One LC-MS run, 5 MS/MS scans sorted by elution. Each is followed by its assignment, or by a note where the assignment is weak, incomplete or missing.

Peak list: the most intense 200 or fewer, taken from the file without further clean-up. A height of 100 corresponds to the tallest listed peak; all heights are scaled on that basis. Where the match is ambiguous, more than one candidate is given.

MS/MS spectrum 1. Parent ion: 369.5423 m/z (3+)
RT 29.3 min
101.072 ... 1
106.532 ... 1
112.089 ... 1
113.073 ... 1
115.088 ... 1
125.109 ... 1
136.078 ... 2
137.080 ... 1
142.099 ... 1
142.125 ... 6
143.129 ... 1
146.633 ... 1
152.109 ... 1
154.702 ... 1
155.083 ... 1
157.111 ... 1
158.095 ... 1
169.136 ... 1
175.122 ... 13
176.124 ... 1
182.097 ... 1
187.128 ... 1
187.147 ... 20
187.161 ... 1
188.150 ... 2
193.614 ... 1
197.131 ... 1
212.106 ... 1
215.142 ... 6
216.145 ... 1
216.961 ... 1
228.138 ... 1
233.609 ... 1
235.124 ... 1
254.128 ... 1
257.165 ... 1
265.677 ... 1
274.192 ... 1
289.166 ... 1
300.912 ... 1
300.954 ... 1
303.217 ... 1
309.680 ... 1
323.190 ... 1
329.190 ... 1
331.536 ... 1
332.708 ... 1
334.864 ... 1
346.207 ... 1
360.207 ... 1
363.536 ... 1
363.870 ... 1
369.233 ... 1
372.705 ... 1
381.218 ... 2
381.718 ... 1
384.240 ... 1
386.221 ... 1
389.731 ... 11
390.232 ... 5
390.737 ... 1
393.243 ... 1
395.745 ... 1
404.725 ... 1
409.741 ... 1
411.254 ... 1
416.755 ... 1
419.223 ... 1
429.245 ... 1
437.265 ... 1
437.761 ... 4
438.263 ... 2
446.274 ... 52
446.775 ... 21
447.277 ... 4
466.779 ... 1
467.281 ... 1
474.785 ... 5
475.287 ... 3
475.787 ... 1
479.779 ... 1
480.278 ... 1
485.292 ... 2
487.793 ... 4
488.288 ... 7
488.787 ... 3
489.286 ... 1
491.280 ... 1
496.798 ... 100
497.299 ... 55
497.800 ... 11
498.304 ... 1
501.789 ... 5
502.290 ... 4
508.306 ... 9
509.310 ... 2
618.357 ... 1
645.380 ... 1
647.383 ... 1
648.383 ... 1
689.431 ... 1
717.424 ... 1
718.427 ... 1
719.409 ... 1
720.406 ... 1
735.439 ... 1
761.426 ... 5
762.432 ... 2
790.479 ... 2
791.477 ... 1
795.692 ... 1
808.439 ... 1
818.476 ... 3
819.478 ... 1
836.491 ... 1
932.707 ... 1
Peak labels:
| m/z | ion |
|---|---|
| 175.122 | y1 |
| 136.078 | immonium Y |
| 404.725 | y6(2+) |
| 152.109 | y2(2+) |
| 363.536 | p-H2O(3+) |
| 158.095 | y1-NH3 |
| 257.165 | y4-NH3(2+) |
| 176.124 | y1+i |
| 323.190 | y5(2+) |
| 101.072 | a1 |
| 363.870 | p-H2O(3+)+i |
| 645.380 | y5 |
| 303.217 | y2 |
| 265.677 | y4(2+) |
| 808.439 | y6 |
| 137.080 | immonium Y+i |
Assignment: QAVYDNIKR
ID confidence: likely
Competing matches: none in contention

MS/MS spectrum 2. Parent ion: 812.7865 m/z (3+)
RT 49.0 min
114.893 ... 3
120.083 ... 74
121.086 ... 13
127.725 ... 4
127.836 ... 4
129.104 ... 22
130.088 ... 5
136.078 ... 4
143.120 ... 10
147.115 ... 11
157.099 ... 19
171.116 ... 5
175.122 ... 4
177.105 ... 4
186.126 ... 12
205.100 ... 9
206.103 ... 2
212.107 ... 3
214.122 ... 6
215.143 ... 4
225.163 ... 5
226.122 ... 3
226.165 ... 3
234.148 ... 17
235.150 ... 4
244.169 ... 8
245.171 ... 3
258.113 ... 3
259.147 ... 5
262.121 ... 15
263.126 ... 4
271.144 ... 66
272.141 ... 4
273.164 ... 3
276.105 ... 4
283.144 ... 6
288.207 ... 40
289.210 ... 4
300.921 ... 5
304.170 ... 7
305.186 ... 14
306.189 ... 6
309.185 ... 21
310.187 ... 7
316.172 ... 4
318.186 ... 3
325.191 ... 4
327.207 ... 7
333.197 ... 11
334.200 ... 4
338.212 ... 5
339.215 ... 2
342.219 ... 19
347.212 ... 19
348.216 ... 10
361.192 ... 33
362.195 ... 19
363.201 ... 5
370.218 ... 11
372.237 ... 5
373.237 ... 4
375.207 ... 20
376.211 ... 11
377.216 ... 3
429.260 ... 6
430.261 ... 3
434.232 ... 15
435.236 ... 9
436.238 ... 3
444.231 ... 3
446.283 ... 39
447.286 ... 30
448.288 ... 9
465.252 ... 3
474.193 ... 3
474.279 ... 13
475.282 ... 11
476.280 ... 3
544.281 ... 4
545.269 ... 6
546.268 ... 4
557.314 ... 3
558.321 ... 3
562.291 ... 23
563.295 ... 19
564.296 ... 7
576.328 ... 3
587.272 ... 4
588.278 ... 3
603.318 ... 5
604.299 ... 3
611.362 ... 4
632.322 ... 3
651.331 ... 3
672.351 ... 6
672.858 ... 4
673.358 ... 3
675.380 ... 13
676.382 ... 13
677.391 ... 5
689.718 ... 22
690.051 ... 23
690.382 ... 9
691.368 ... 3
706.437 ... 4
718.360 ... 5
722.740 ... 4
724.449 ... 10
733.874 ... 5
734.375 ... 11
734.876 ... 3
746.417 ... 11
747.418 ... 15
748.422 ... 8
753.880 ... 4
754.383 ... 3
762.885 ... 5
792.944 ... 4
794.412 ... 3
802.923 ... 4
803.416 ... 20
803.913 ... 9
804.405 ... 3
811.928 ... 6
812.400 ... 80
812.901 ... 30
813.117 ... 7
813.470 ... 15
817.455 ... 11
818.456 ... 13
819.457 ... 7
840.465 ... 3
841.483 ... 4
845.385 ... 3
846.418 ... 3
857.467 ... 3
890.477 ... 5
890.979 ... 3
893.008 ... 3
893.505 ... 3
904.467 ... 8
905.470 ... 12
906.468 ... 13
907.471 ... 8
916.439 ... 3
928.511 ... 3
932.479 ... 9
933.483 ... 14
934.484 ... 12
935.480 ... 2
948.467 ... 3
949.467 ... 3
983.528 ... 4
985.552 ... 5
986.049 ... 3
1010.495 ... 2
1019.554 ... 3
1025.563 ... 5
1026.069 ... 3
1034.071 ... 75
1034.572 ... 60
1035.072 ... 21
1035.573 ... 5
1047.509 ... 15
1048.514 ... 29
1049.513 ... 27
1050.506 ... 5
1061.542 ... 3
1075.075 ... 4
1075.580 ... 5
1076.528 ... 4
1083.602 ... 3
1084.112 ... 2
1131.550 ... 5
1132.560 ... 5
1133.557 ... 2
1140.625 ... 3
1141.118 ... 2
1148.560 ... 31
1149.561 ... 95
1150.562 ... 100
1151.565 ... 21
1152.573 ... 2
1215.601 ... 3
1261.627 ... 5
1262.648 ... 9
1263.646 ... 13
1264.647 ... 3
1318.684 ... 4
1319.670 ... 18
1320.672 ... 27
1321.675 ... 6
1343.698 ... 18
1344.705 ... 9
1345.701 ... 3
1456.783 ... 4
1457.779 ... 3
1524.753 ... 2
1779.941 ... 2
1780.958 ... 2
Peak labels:
| m/z | ion |
|---|---|
| 1034.071 | y19(2+) |
| 271.144 | b3 |
| 1034.572 | y19(2+)+i |
| 288.207 | y2 |
| 129.104 | a2 |
| 1035.072 | y19(2+)+2i |
| 342.219 | a4 |
| 157.099 | b2 |
| 1343.698 | y12 |
| 370.218 | b4 |
| 1344.705 | y12+i |
| 672.351 | y12(2+) |
| 1075.580 | b21(2+)+i |
| 1025.563 | y19-NH3(2+) |
| 985.552 | y18(2+) |
| 1035.573 | y19(2+)+3i |
| 603.318 | y5 |
| 175.122 | y1 |
| 1076.528 | y9 |
| 1075.075 | b21(2+) |
| 722.740 | y20(3+) |
| 792.944 | y14(2+) |
| 1456.783 | y13 |
| 289.210 | y2+i |
| 672.858 | y12(2+)+i |
| 986.049 | y18(2+)+i |
| 1140.625 | y21(2+) |
| 1345.701 | y12+2i |
| 893.008 | y16(2+) |
| 1457.779 | y13+i |
| 1026.069 | y19-NH3(2+)+i |
| 893.505 | y16(2+)+i |
| 1083.602 | y20(2+) |
| 673.358 | y12(2+)+2i |
| 1084.112 | y20(2+)+i |
| 1141.118 | y21(2+)+i |
Assignment: GVNVPNASIKLPGITEKDAEDIR
ID confidence: very likely
Competing matches: none in contention
Mods: none
Elemental formula: C105H178N30O36
Monoisotopic mass: 2435.3020 Da
Error: +14.6 ppm
Taxon: Brochothrix thermosphacta
Likely co-fragmented peptide: VGFGITDDAAIQEASK, 2+, precursor 811.42. Ions: y1 147.115, y2 234.148, b3 304.170, y3 305.186, b4 361.192, y4 434.232, b5 474.279, y5 562.291, y6 675.380, y7 746.417, y8 817.455, y9 932.479, y10 1047.509, y11 1148.560

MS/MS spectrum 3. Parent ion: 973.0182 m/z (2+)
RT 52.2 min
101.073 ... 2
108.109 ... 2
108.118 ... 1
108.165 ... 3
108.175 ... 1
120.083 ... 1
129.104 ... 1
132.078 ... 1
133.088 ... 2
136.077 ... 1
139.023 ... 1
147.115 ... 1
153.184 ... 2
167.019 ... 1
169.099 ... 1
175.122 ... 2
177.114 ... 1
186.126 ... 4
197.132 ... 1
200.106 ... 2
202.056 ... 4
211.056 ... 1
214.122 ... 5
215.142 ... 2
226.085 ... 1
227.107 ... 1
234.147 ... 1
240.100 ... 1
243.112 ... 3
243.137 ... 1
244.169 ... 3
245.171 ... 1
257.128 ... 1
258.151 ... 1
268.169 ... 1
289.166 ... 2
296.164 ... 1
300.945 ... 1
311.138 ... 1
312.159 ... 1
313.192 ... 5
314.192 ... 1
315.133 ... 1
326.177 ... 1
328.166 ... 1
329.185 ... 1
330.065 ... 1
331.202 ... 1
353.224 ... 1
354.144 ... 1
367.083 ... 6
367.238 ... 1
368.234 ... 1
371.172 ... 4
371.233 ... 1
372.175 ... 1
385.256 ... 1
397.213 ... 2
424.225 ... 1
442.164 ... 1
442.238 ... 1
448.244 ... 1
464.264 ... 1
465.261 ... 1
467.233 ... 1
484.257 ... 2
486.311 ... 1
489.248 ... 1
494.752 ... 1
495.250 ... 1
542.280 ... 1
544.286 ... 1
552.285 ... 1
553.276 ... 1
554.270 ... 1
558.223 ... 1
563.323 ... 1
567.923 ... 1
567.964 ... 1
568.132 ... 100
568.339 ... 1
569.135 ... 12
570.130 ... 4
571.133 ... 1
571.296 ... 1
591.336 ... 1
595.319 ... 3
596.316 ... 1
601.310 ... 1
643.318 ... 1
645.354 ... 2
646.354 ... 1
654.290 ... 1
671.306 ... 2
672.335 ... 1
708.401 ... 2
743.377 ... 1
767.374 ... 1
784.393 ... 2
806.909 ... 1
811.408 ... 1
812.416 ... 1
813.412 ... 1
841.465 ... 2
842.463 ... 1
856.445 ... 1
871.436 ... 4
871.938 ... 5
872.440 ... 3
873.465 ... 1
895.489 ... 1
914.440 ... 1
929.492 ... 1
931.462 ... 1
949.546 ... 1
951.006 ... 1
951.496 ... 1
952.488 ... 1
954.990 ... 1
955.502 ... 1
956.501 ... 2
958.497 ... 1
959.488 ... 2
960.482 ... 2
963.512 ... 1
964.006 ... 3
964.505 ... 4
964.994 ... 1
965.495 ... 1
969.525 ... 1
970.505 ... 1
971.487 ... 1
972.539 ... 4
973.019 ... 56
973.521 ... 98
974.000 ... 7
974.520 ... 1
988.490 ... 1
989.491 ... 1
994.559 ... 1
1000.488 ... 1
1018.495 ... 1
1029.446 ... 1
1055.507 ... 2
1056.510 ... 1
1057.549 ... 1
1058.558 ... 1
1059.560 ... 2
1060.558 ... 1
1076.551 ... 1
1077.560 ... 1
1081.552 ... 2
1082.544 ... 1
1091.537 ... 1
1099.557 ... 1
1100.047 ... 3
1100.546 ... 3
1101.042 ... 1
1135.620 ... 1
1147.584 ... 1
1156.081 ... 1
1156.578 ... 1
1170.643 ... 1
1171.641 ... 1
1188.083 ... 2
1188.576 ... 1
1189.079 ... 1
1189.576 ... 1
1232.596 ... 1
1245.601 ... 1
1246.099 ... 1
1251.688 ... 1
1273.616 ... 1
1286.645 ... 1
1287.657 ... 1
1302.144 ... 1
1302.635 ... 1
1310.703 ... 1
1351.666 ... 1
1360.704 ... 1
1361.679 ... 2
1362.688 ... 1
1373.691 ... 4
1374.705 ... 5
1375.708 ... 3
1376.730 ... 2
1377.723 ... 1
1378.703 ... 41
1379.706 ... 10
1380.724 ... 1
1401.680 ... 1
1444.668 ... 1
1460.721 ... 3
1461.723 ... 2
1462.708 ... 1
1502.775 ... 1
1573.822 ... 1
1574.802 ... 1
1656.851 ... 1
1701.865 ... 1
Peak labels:
| m/z | ion |
|---|---|
| 973.521 | p(2+)+i |
| 973.019 | p(2+) |
| 964.505 | p-H2O(2+)+i |
| 964.006 | p-H2O(2+) |
| 175.122 | y1 |
| 289.166 | y2 |
| 645.354 | y5 |
| 873.465 | y7 |
| 371.233 | b4 |
| 988.490 | y8 |
| 129.104 | a2 |
| 353.224 | b4-H2O |
| 258.151 | b3 |
| 1444.668 | y13-NH3 |
| 646.354 | y5+i |
| 1574.802 | y14 |
| 1656.851 | b16 |
| 643.318 | y11-H2O(2+) |
| 489.248 | y4 |
| 856.445 | y7-NH3 |
| 989.491 | y8+i |
Assignment: GVTIIGTSLDDIDRAENR
ID confidence: very likely
Competing matches: none in contention
Mods: none
Elemental formula: C80H137N25O31
Monoisotopic mass: 1943.9912 Da
Error: +15.7 ppm

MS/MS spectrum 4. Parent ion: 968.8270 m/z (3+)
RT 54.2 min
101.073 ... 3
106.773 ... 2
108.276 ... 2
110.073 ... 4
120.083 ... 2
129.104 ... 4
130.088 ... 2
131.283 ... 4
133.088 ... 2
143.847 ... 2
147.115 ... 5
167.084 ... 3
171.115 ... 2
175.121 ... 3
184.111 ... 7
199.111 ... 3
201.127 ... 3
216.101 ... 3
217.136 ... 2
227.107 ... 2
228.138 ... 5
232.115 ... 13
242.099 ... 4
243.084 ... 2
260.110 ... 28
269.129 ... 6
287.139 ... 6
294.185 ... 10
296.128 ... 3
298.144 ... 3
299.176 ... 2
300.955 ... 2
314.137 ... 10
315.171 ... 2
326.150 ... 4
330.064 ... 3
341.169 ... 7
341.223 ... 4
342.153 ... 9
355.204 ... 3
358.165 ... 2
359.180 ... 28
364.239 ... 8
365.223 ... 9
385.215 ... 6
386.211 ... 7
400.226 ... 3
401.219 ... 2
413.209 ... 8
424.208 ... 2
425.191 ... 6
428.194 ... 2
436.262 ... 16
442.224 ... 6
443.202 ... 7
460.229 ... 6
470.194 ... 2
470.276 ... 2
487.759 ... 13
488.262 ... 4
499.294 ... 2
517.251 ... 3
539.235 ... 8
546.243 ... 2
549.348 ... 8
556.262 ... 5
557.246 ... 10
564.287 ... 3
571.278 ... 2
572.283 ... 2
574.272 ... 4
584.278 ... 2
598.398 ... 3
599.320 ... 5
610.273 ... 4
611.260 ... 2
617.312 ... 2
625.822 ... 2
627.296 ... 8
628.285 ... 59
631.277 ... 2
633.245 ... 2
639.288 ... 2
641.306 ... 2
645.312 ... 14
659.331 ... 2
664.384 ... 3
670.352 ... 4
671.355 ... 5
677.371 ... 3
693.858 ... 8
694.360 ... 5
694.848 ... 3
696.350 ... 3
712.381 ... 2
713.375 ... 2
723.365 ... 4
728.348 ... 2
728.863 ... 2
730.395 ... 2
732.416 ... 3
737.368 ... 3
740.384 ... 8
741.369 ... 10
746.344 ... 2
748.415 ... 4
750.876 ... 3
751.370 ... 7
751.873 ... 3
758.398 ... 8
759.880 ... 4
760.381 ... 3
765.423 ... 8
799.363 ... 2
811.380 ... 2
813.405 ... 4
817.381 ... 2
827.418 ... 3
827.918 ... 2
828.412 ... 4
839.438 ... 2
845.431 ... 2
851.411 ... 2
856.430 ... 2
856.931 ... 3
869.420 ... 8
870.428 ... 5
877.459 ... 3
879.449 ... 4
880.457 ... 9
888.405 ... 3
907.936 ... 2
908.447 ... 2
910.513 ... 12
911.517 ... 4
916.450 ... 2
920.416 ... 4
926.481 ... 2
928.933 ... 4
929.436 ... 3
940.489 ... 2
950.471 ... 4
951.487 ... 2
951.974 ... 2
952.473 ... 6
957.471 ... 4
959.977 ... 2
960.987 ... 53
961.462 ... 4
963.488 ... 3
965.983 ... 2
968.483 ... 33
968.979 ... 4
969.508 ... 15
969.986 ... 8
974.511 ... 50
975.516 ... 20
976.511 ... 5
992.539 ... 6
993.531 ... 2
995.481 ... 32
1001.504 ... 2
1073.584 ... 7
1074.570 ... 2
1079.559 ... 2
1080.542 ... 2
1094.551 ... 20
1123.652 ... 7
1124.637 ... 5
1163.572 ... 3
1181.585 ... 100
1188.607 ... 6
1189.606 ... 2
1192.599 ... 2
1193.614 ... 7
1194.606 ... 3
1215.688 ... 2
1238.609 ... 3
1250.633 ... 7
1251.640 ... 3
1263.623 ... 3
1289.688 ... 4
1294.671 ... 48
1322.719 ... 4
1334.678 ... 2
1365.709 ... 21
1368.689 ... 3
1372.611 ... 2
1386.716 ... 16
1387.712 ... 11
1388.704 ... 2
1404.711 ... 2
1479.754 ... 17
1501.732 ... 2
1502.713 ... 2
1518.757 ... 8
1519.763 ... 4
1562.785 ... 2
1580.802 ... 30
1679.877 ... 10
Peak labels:
| m/z | ion |
|---|---|
| 974.511 | y8 |
| 975.516 | y8+i |
| 1386.716 | y12 |
| 487.759 | y8(2+) |
| 910.513 | y8-CH4SO |
| 1387.712 | y12+i |
| 364.239 | b3 |
| 1518.757 | b15 |
| 693.858 | y12(2+) |
| 751.370 | b15-NH3(2+) |
| 1193.614 | b11 |
| 1250.633 | b12 |
| 1073.584 | y9 |
| 992.539 | b9 |
| 1188.607 | y10 |
| 694.360 | y12(2+)+i |
| 976.511 | y8+2i |
| 1322.719 | y12-CH4SO |
| 911.517 | y8-CH4SO+i |
| 748.415 | y6 |
| 1519.763 | b15+i |
| 488.262 | y8(2+)+i |
| 759.880 | b15(2+) |
| 110.073 | immonium H |
| 957.471 | y8-NH3 |
| 879.449 | b8 |
| 732.416 | b7 |
| 760.381 | b15(2+)+i |
| 1251.640 | b12+i |
| 750.876 | y13(2+) |
| 877.459 | y7 |
| 175.121 | y1 |
| 1368.689 | y12-H2O |
| 564.287 | y4 |
| 677.371 | y5 |
| 751.873 | b15-NH3(2+)+i |
| 856.931 | y16(2+)+i |
| 1189.606 | y10+i |
| 625.822 | b12(2+) |
| 856.430 | y16(2+) |
| 1501.732 | b15-NH3 |
| 1388.704 | y12+2i |
| 730.395 | y6-H2O |
| 617.312 | b12-NH3(2+) |
| 907.936 | b18-NH3(2+) |
| 1404.711 | b14 |
| 1079.559 | b10 |
| 916.450 | b18(2+) |
| 965.983 | b19(2+) |
Assignment: LLHPDGVM[Oxidation]LSNGPGNPTDVPEALEM[Oxidation]IR
ID confidence: near certain
Competing matches: none in contention
Mods: oxidation on M8 and oxidation on M25
Elemental formula: C124H202N34O42S2
Monoisotopic mass: 2903.4157 Da
Error: +14.9 ppm
Taxon: Brochothrix thermosphacta

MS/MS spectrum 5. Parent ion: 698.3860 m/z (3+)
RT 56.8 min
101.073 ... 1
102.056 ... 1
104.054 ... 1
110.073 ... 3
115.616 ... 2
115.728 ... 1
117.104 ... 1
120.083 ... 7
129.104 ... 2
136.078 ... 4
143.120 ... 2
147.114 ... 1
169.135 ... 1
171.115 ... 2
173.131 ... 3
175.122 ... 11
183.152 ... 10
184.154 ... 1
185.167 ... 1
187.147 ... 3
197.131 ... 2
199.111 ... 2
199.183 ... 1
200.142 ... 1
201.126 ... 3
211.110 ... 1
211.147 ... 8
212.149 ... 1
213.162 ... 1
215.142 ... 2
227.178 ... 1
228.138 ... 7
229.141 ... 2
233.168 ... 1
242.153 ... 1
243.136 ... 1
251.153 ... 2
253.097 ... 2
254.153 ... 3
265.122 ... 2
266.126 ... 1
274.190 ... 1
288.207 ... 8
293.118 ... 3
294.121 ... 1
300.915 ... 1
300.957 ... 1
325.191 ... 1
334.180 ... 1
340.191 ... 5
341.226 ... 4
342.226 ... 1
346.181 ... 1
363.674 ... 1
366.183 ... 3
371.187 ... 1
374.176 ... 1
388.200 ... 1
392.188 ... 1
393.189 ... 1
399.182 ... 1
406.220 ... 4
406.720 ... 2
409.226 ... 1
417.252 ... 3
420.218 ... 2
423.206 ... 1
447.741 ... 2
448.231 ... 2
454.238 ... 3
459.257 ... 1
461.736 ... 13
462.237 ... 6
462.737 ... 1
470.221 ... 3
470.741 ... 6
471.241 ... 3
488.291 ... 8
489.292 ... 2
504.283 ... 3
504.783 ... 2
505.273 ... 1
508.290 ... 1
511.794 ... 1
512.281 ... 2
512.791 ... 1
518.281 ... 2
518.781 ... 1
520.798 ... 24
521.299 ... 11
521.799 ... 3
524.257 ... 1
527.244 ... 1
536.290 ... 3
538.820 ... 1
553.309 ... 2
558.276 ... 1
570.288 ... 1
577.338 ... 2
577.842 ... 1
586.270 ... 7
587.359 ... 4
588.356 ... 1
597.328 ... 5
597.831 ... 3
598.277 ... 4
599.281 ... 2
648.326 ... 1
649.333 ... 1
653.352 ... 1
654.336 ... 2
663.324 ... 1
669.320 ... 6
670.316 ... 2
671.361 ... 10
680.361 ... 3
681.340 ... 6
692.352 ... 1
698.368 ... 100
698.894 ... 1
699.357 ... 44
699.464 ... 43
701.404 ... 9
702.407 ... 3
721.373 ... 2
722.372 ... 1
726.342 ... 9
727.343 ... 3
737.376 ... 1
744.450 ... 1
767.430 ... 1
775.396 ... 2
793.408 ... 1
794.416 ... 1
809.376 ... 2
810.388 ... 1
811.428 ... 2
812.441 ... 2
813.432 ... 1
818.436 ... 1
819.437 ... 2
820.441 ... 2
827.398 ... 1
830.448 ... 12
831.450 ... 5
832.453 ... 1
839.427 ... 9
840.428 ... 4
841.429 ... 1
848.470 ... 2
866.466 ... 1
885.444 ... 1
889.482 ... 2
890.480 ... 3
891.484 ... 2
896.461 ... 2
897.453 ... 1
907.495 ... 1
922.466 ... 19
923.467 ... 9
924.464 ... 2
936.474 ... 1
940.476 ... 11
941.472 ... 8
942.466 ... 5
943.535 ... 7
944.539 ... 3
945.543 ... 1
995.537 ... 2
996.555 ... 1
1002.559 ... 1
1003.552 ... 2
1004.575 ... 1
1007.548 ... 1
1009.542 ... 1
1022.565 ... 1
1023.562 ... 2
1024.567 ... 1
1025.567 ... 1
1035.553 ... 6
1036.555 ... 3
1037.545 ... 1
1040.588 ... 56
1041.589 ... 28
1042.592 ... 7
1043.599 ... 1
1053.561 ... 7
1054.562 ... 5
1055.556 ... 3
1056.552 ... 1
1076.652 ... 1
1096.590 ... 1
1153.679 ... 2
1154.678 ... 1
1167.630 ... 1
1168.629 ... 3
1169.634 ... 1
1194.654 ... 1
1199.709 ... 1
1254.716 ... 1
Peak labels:
| m/z | ion |
|---|---|
| 1040.588 | y9 |
| 1041.589 | y9+i |
| 520.798 | y9(2+) |
| 922.466 | b11-H2O |
| 461.736 | b11-H2O(2+) |
| 830.448 | y7 |
| 521.299 | y9(2+)+i |
| 940.476 | b11 |
| 175.122 | y1 |
| 183.152 | internal-LP-CO |
| 839.427 | b10 |
| 701.404 | y6 |
| 923.467 | b11-H2O+i |
| 726.342 | b9 |
| 488.291 | y4 |
| 941.472 | b11+i |
| 211.147 | internal-LP |
| 288.207 | y2 |
| 943.535 | y8 |
| 1053.561 | b12 |
| 120.083 | immonium F |
| 1042.592 | y9+2i |
| 669.320 | b8 |
| 462.237 | b11-H2O(2+)+i |
| 1035.553 | b12-H2O |
| 470.741 | b11(2+) |
| 831.450 | y7+i |
| 1054.562 | b12+i |
| 340.191 | internal-PLE |
| 598.277 | b7 |
| 840.428 | b10+i |
| 587.359 | y5 |
| 702.407 | y6+i |
| 471.241 | b11(2+)+i |
| 110.073 | immonium H |
| 1036.555 | b12-H2O+i |
| 454.238 | internal-PLEN |
| 521.799 | y9(2+)+2i |
| 727.343 | b9+i |
| 470.221 | b5 |
| 417.252 | y3 |
| 187.147 | internal-LT-CO |
| 944.539 | y8+i |
| 577.338 | y10(2+) |
| 1023.562 | y9-NH3 |
| 489.292 | y4+i |
| 1153.679 | y10 |
| 215.142 | internal-LT |
| 171.115 | internal-GL |
| 924.464 | b11-H2O+2i |
| 143.120 | internal-GL-CO |
| 420.218 | b10(2+) |
| 518.281 | b12-H2O(2+) |
| 812.441 | y7-H2O |
| 599.281 | b7+i |
| 553.309 | internal-PLENV |
| 197.131 | internal-LT-H2O |
| 811.428 | a10 |
| 512.281 | y9-NH3(2+) |
| 462.737 | b11-H2O(2+)+2i |
| 518.781 | b12-H2O(2+)+i |
| 1025.567 | a12 |
| 841.429 | b10+2i |
| 832.453 | y7+2i |
| 243.136 | internal-LE |
| 184.154 | internal-LP-CO+i |
| 399.182 | b4 |
| 102.056 | immonium E |
| 511.794 | y9-H2O(2+) |
| 577.842 | y10(2+)+i |
| 1043.599 | y9+3i |
| 1254.716 | y11 |
| 527.244 | b6 |
| 1154.678 | y10+i |
| 212.149 | internal-LP+i |
| 1024.567 | y9-NH3+i |
| 945.543 | y8+2i |
| 242.153 | internal-AGL |
| 266.126 | internal-GHA |
| 363.674 | b9(2+) |
| 371.187 | a4 |
| 570.288 | a7 |
Assignment: FGGHAGAAGLTLPLENVAELR
ID confidence: near certain
Competing matches: none in contention
Mods: none
Elemental formula: C93H149N27O28
Monoisotopic mass: 2092.1065 Da
Error: +14.1 ppm
Taxon: Brochothrix thermosphacta
Likely co-fragmented peptide: EYVLAGILEGSDK, 2+, precursor 697.38. Ions: y1 147.114, b2 293.118, b3 392.188, b4 505.273, y6 648.326, y8 818.436, y10 1002.559

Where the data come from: Experimental condition: material: bacterial cells; medium: meat simulation medium; time: exponential growth phase. The proteins underwent trypsin digestion. Setup: Q Exactive HF-X, HCD.